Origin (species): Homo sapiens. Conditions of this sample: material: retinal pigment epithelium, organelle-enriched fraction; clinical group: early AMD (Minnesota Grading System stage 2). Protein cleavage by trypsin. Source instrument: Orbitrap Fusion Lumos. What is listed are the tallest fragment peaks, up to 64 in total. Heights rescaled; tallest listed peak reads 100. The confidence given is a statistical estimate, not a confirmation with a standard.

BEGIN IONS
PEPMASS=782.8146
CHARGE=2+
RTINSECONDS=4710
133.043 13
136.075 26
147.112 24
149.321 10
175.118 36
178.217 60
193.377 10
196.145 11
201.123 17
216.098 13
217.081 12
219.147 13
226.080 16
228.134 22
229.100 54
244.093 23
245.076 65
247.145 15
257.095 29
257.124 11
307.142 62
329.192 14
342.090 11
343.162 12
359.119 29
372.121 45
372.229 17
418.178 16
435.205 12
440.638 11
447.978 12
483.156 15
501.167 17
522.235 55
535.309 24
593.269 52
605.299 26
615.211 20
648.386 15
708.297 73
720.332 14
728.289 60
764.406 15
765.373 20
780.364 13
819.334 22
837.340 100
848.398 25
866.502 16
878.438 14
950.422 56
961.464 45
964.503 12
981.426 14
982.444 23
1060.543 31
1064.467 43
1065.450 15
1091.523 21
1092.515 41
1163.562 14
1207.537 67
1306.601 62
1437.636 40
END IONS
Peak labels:
147.112	y1 +K
307.142	y2 +C(+57.02)
435.205	y3 +Q
522.235	y4 +S
593.269	y5 +A
708.297	y6 +D
837.340	y7 +E
950.422	y8 +L
1064.467	y9 +N
257.095	b2 +C(+39.99)L
372.121	b3 +D
501.167	b4 +E
615.211	b5 +N
728.289	b6 +L
418.178	y3-NH3
819.334	y7-H2O
483.156	b4-H2O
229.100	a2
216.098	int(SQ)
217.081	int(DE-CO)
226.080	int(EN-H2O)
228.134	int(NL)
244.093	int(EN)
245.076	int(DE)
359.119	int(DEN)
133.043	imm(C(cam))
Top candidate: C(+39.99)LDENLEDASQC(+57.02)K
Confidence in the match: 75%